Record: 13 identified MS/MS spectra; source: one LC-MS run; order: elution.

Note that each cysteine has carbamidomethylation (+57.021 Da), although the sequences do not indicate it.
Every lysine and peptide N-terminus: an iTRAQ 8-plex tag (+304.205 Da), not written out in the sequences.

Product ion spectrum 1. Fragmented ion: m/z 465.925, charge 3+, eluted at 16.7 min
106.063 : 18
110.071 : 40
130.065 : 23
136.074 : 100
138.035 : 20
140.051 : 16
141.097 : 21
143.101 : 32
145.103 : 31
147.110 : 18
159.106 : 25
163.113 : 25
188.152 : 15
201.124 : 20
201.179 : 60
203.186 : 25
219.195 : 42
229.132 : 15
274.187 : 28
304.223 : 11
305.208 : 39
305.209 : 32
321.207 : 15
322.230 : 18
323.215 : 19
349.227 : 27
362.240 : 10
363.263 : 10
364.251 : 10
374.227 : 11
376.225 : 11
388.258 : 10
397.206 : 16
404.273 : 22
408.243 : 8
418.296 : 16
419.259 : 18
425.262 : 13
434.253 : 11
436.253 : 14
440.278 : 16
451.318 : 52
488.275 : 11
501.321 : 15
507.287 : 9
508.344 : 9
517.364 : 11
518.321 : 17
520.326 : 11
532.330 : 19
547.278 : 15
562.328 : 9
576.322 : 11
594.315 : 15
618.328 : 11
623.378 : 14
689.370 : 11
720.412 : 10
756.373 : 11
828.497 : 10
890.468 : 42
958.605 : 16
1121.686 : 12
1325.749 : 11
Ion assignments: 274.187 y2 +VR, 547.278 y5 +TGD, 618.328 y6 +A, 689.370 y7 +A, 436.253 b1 +M, 507.287 b2 +A, 594.315 b3 +S, 576.322 b3-H2O
Interpretation: MASLAATGDVR
Certainty: very likely, 90%
Calculated mass: 1394.7495 Da | Matched intensity: 9% | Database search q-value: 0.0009 | Neutral mass: 1394.753 Da

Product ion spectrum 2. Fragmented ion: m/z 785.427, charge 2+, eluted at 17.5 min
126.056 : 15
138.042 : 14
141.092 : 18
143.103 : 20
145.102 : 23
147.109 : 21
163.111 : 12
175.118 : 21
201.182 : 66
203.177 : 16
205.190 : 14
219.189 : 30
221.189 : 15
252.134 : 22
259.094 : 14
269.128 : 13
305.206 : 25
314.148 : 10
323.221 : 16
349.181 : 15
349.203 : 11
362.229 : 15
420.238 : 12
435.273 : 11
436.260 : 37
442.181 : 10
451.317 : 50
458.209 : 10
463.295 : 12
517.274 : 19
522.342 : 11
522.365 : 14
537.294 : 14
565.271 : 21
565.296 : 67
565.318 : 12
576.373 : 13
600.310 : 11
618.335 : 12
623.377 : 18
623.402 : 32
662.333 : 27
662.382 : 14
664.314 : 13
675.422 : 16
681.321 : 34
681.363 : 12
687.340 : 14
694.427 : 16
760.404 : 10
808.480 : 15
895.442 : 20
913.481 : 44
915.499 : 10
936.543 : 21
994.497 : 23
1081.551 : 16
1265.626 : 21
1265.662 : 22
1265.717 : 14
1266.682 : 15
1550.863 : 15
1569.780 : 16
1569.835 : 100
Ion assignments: 175.118 y1 +R, 681.321 y6, 895.442 y8 +VD, 994.497 y9 +V, 362.229 b1 +G, 576.373 b3 +TI, 675.422 b4 +V, 664.314 y6-NH3
Interpretation: GTIVVDNSSAFR
Certainty: very likely, 90%
Calculated mass: 1568.8465 Da | Matched intensity: 12% | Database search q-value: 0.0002 | Neutral mass: 1568.839 Da

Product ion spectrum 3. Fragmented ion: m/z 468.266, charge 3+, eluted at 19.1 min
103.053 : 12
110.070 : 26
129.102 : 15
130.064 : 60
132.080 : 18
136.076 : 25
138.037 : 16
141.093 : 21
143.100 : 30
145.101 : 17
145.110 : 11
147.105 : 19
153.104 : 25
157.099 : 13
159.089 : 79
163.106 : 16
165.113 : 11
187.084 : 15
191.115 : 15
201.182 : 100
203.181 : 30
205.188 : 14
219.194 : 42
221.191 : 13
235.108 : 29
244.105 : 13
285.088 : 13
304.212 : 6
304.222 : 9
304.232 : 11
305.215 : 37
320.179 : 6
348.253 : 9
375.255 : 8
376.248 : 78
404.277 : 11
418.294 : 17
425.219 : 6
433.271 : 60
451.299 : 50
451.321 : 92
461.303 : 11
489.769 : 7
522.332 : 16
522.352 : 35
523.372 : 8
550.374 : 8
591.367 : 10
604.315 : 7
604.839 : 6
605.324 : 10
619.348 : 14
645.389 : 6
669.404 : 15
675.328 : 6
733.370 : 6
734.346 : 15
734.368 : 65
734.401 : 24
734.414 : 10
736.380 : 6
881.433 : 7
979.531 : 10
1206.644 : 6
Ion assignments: 451.321 y1 +K, 522.352 y2 +A, 376.248 b1 +A, 433.271 b2 +G, 619.348 b3 +W, 734.368 b4 +D, 881.433 b5 +F, 348.253 a1, 159.089 Imm-W
Interpretation: AGWDFAK
Certainty: near certain, 99%
Calculated mass: 1401.7866 Da | Matched intensity: 31% | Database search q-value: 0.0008 | Neutral mass: 1401.776 Da

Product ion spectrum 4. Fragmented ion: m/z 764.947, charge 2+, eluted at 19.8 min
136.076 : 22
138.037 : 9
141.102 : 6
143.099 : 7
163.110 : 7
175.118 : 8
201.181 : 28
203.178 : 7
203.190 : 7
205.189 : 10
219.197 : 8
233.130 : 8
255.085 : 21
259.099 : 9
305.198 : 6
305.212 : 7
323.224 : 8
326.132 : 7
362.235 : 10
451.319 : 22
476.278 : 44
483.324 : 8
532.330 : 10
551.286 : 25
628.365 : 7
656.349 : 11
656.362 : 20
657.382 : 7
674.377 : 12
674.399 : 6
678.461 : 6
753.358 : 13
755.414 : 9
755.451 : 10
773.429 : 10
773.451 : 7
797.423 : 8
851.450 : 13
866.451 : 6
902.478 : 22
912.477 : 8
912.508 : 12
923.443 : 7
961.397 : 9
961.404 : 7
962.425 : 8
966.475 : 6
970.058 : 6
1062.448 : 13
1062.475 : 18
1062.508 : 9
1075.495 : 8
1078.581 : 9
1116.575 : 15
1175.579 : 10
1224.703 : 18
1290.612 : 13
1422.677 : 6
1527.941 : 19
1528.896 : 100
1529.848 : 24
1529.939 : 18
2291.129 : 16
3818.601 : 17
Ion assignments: 451.319 y1 +K, 362.235 b1 +G, 532.330 b3 +GL, 851.450 b6 +FGD, 1078.581 b8 +NI, 1528.896 parent, 305.212 cleaved tag
Interpretation: GGLFGDNIK
Certainty: very likely, 90%
Calculated mass: 1527.8871 Da | Matched intensity: 20% | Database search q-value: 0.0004 | Neutral mass: 1527.879 Da

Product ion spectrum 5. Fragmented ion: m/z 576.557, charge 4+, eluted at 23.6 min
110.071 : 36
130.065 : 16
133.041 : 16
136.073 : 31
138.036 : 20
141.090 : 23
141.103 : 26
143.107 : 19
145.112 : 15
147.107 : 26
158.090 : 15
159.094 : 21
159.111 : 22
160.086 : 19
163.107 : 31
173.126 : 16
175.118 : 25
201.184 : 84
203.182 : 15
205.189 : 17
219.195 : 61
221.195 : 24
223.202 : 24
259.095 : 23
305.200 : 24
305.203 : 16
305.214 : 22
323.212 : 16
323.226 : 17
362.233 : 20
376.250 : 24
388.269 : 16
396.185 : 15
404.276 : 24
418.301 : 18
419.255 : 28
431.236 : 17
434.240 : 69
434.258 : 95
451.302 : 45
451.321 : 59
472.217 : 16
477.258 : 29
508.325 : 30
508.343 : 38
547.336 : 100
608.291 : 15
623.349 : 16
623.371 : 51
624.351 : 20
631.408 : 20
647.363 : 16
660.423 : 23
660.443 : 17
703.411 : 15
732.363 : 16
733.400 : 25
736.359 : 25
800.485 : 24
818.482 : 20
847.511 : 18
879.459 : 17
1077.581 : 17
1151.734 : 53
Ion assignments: 451.321 y1 +K, 508.343 y2 +G, 623.371 y3 +D, 434.258 b1 +E, 547.336 b2 +I, 660.423 b3 +L, 818.482 b5 +GT, 1077.581 b7 +CV, 800.485 b5-H2O, 305.214 cleaved tag
Interpretation: EILGTCVSVGCTVDGK
Certainty: near certain, 99%
Calculated mass: 2302.2122 Da | Matched intensity: 25% | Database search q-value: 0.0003 | Neutral mass: 2302.199 Da

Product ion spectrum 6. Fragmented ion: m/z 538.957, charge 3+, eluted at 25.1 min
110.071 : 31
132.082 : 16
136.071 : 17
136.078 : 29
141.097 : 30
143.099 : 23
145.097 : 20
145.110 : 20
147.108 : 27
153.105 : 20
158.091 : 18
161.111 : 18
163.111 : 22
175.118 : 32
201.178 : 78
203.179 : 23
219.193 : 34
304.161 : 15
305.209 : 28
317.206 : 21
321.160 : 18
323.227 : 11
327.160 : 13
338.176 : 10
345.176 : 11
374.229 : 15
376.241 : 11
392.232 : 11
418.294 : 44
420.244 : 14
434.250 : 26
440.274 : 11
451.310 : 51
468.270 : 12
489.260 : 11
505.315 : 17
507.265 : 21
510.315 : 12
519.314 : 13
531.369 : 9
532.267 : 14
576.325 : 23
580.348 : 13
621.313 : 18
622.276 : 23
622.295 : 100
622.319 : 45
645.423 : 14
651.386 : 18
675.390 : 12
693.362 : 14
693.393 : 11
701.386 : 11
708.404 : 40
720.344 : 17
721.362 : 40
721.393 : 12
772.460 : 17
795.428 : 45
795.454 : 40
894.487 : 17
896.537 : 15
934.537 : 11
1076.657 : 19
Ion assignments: 175.118 y1 +R, 338.176 y2 +Y, 651.386 y5 +LSL, 708.404 y6 +G, 795.428 y7 +S, 894.487 y8 +V, 507.265 b2 +SD, 622.295 b3 +D, 721.362 b4 +V, 158.091 y1-NH3, 321.160 y2-NH3, 489.260 b2-H2O, 693.362 a4, 345.176 int SGLS, 136.078 Imm-Y, 305.209 cleaved tag
Interpretation: SDDVVSGLSLYR
Certainty: near certain, 99%
Calculated mass: 1613.8568 Da | Matched intensity: 31% | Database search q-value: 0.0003 | Taxon: Arachis hypogaea | Neutral mass: 1613.849 Da

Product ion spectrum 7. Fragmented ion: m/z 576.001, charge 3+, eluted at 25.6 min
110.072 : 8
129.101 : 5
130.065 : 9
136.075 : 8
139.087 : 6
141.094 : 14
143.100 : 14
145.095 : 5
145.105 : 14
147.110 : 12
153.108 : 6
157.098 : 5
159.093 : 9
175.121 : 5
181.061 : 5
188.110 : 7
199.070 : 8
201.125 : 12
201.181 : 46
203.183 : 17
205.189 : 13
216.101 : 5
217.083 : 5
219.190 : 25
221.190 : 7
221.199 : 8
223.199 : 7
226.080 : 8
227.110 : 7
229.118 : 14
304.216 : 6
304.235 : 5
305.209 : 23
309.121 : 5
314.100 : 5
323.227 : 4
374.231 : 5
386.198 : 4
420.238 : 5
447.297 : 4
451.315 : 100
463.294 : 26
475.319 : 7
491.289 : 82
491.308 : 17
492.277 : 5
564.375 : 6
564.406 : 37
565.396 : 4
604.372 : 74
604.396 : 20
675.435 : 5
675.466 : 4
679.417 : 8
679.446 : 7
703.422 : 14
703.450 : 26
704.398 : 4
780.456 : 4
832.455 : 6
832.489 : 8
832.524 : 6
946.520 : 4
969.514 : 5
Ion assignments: 451.315 y1 +K, 564.406 y2 +I, 679.417 y3 +D, 491.289 b1 +W, 604.372 b2 +L, 703.450 b3 +V, 832.489 b4 +E, 946.520 b5 +N, 463.294 a1, 675.435 a3, 229.118 int VE, 159.093 Imm-W, 305.209 cleaved tag
Interpretation: WLVENTDIK
Certainty: near certain, 99%
Calculated mass: 1724.9922 Da | Matched intensity: 49% | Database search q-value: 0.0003 | Neutral mass: 1724.981 Da

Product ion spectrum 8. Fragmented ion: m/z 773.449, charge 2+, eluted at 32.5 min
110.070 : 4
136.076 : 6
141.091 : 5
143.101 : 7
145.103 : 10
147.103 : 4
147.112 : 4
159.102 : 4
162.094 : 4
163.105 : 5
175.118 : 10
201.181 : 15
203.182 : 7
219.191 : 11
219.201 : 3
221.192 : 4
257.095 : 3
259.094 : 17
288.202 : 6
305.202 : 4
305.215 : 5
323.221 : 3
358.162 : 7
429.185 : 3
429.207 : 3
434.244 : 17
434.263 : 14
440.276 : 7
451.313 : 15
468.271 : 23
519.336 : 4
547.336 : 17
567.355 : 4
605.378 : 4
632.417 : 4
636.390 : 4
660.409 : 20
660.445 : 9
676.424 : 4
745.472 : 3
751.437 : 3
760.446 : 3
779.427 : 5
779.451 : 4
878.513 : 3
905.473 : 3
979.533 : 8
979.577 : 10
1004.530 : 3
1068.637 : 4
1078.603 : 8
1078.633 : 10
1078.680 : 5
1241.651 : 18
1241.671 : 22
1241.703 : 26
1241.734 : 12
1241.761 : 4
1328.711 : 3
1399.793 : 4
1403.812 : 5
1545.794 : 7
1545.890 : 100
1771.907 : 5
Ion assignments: 175.118 y1 +R, 288.202 y2 +L, 779.451 y7, 878.513 y8 +V, 1078.633 y10 +VT, 468.271 b1 +Y, 567.355 b2 +V, 440.276 a1, 136.076 Imm-Y, 305.215 cleaved tag
Interpretation: YVTVGAYSLLR
Certainty: very likely, 90%
Calculated mass: 1544.8869 Da | Matched intensity: 13% | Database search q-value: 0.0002 | Taxon: Arachis hypogaea | Neutral mass: 1544.883 Da

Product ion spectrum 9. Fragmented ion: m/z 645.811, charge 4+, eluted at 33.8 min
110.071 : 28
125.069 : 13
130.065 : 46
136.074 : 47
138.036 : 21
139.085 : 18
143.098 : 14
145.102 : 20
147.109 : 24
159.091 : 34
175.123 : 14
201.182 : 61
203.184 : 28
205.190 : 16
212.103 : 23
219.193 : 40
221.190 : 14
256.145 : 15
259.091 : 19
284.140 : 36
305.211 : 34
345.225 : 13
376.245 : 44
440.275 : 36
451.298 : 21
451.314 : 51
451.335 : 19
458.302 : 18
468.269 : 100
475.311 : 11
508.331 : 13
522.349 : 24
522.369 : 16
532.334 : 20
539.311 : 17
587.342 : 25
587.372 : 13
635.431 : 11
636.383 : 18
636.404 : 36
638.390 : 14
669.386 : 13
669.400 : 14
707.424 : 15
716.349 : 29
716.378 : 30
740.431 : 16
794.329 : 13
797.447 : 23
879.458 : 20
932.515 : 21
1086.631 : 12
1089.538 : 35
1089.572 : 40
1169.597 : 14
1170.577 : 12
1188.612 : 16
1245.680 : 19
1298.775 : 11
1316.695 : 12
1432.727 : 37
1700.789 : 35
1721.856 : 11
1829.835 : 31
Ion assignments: 345.225 y3 +LGR, 458.302 y4 +L, 587.342 y5 +E, 879.458 y7 +YE, 1170.577 y9 +YQ, 1700.789 y14, 1829.835 y15 +E, 468.269 b1 +Y, 440.275 a1, 136.074 Imm-Y, 159.091 Imm-W, 305.211 cleaved tag
Interpretation: YPWEGSDRDYQYEELLGR
Certainty: very likely, 90%
Calculated mass: 2579.2235 Da | Matched intensity: 26% | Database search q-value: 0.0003 | Neutral mass: 2579.215 Da

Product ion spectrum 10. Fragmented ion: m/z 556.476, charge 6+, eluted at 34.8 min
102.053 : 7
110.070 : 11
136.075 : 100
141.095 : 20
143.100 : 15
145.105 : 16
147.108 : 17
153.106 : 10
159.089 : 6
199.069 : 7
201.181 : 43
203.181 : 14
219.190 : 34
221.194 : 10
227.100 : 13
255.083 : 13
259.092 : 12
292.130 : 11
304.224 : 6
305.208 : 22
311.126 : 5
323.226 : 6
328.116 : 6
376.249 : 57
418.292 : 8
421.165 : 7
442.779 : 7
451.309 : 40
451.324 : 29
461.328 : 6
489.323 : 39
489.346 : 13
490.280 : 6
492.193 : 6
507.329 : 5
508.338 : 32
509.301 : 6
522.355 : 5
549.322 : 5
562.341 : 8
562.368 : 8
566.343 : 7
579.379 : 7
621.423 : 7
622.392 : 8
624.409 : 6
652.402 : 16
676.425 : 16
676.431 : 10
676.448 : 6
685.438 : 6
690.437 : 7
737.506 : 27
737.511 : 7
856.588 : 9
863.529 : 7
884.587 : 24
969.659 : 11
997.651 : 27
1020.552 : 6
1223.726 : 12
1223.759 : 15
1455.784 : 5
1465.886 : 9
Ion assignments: 451.324 y1 +K, 579.379 y2 +Q, 676.431 y3 +P, 737.511 b1 +K, 884.587 b2 +F, 997.651 b3 +L, 1223.759 b5 +PE, 1465.886 b7 +LE, 562.341 y2-NH3, 856.588 a2, 969.659 a3, 136.075 Imm-Y
Interpretation: KFLPELESEEYQELVTNPQK
Certainty: very likely, 90%
Calculated mass: 3332.8272 Da | Matched intensity: 27% | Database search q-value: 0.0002 | Neutral mass: 3332.812 Da

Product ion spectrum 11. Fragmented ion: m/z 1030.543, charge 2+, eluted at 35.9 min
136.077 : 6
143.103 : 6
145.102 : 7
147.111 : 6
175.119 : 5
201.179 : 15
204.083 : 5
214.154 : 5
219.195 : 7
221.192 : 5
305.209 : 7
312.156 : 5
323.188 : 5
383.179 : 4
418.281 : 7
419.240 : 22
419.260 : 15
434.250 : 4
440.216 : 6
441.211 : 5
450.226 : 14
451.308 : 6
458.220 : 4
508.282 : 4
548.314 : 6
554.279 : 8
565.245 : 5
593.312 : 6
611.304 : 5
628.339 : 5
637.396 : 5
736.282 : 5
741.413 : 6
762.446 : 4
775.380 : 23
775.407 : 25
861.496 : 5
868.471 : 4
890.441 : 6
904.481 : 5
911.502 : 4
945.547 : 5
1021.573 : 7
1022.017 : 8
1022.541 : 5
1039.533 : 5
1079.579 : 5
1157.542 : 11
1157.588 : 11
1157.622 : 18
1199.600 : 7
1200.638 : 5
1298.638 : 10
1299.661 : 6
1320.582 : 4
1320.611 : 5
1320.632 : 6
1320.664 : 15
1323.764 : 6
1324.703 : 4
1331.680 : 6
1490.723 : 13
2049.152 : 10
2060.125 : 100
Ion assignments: 175.119 y1 +R, 548.314 y4 +PIY, 911.502 y7 +TYV, 1199.600 y10 +CGA, 1298.638 y11 +V, 419.260 b1 +N, 762.446 b4 +PFV, 1022.541 y9-NH3, 1022.017 parent-NH3 2+, 136.077 Imm-Y
Interpretation: NPFVVCGATYVPIYR
Certainty: very likely, 90%
Calculated mass: 2059.0868 Da | Matched intensity: 12% | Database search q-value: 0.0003 | Neutral mass: 2059.071 Da

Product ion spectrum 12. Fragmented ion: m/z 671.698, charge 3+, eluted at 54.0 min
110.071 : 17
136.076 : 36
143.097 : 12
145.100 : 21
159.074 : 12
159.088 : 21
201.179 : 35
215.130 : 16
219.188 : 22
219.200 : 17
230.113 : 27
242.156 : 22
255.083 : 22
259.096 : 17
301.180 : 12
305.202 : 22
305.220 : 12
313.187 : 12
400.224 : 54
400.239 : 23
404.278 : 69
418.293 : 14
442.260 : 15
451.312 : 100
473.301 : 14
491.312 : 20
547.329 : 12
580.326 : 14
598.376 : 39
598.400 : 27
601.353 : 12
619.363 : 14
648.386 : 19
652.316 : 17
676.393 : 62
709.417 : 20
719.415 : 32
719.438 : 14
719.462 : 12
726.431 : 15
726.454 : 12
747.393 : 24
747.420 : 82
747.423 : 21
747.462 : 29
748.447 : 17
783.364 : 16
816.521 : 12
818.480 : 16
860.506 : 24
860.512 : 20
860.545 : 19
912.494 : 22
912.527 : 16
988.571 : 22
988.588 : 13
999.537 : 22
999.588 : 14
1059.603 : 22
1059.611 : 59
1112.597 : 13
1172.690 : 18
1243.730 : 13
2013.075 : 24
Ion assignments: 400.224 y4, 652.316 y6 +HD, 783.364 y7 +M, 418.293 b1 +L, 547.329 b2 +E, 648.386 b3 +T, 719.415 b4 +A, 818.480 b5 +V, 2013.075 parent, 110.071 Imm-H, 159.088 Imm-W
Interpretation: LETAVLLWMHDPAGR
Certainty: very likely, 90%
Calculated mass: 2012.0820 Da | Matched intensity: 16% | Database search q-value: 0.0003 | Neutral mass: 2012.072 Da

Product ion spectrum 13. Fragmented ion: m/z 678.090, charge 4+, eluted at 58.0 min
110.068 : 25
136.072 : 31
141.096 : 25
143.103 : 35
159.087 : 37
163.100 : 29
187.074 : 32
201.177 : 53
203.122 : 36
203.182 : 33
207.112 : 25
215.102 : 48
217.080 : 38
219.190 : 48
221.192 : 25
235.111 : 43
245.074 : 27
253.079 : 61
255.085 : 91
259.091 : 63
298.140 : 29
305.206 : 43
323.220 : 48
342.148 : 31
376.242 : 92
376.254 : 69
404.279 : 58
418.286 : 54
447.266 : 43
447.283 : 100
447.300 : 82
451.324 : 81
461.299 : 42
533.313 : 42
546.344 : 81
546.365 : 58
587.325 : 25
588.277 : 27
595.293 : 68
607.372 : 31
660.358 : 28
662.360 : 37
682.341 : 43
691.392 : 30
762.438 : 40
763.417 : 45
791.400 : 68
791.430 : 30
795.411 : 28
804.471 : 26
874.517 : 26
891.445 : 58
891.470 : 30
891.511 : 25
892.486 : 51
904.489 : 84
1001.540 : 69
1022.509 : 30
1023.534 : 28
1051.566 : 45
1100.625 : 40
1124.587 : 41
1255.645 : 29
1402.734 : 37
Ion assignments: 1124.587 y10, 1255.645 y11 +M, 1402.734 y12 +F, 376.254 b1 +A, 447.283 b2 +A, 546.365 b3 +V, 762.438 b5 +TD, 891.470 b6 +E, 1022.509 b7 +M, 110.068 Imm-H
Interpretation: AAVTDEMVDAFMAVRPLPHMFG
Certainty: very likely, 90%
Calculated mass: 2708.3431 Da | Matched intensity: 16% | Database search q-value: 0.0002 | Taxon: Arachis hypogaea | Neutral mass: 2708.331 Da

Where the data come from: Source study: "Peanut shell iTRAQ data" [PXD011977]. The sample was prepared from Arachis hypogaea. Recorded for this sample: run type: fraction series; material: shell; extract: high-pH reversed-phase peptide fraction; itraq channels: mixed treatment conditions. The protease used was trypsin. The measurements were made on TripleTOF 5600.